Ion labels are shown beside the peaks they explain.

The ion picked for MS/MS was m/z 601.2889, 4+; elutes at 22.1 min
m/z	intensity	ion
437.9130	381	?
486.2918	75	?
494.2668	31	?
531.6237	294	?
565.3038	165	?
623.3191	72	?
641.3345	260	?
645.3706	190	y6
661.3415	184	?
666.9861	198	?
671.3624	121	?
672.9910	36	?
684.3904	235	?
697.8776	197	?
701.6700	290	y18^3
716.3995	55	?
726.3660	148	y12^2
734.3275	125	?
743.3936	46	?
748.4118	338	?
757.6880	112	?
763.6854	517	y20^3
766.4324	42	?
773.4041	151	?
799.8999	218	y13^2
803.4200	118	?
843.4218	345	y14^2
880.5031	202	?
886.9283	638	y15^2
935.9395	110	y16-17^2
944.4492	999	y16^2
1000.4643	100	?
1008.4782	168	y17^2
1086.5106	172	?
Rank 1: IADSQDSSFEKRDYDGTLAQR
Posterior probability: 90%
Mods: none | Backbone bonds with an ion: 9 of 20 | Neutral mass: 2401.126 Da | Order taken from the database: A2-D3, E10-D15, G16-R21

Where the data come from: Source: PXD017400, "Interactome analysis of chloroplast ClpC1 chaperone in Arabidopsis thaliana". Material from Arabidopsis thaliana was analysed. Experimental condition: material: rosette leaf, StrepTactin affinity eluate. The digestion used trypsin. Instrument for these spectra: Q Exactive.